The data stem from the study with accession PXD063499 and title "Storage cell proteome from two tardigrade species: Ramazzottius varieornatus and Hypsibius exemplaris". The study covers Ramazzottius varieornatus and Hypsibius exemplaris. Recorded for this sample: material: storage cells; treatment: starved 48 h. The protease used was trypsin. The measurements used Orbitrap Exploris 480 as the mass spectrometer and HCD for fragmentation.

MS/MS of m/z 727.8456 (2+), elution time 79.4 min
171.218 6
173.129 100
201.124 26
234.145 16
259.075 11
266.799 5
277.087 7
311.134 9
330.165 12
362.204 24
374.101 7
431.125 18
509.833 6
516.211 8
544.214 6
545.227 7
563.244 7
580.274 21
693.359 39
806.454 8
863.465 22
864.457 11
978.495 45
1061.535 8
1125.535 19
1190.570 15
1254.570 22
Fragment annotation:
- 173.129: a2
- 978.495: y9
- 693.359: y6
- 201.124: b2
- 362.204: y4
- 1254.570: y11
- 863.465: y8
- 580.274: y5
- 1125.535: y10
- 234.145: y2
- 1190.570: y11-CH4SO
- 330.165: b3
- 259.075: internal EM[+15.9949]-H2O
- 1061.535: y10-CH4SO
- 277.087: internal EM[+15.9949]
- 563.244: y5-NH3
Leading candidate: SIEM[+15.9949]DGLLW[+31.9898]GASK
Estimated confidence: 0.90
Modified residues: oxidation on M4 and dioxidation on W9; Calculated mass: 1453.6759 Da; Precursor mass error: +0.5 ppm; Intensity explained: 81%; Cleavages seen: 8 of 12; From protein: Translation elongation factor EF1B beta/delta subunit guanine nucleotide exchange domain-containing protein (RvY_12384-1, A0A1D1VNJ5); Neutral mass: 1453.677 Da; Order not fixed by the main ion series: S1-I2, G6-L7, G10-A11, S12-K13